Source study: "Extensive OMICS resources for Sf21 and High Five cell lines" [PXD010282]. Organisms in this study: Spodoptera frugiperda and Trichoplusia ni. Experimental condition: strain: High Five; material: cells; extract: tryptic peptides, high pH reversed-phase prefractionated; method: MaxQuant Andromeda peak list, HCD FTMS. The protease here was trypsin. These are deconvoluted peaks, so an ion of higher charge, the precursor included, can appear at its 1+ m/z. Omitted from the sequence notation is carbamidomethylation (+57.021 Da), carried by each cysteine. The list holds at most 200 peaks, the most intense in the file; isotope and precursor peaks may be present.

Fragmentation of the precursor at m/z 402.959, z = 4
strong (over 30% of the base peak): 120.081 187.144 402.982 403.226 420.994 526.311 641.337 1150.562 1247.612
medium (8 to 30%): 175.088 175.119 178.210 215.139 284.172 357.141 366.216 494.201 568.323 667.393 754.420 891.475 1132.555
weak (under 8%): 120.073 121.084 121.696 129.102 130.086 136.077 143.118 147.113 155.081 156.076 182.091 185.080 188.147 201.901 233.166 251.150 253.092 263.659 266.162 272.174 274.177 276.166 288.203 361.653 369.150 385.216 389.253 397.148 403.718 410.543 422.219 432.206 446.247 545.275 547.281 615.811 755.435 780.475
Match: TLFPGSDHIDHLTR
P(correct): 0.99
Modified residues: none | Calculated mass: 1607.8056 Da | Matched intensity: 61% | Cleavages seen: 10 of 13 | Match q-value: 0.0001
Annotated peaks: 1247.61 = y11 | 187.14 = a2 | 1150.56 = y10 | 641.34 = y5 | 120.08 = immonium F | 526.31 = y4 | 754.42 = y6 | 494.20 = int PGSDH | 215.14 = b2 | 1132.56 = y10-H2O | 175.12 = y1 | 357.14 = int PGSD | 891.48 = y7 | 263.66 = y4++ | 446.25 = y7++ | 389.25 = y3 | 188.15 = a2 iso1 | 276.17 = y2 | 253.09 = int DH | 397.15 = int GSDH | 155.08 = int PG | 251.15 = int HI | 121.08 = immonium F iso1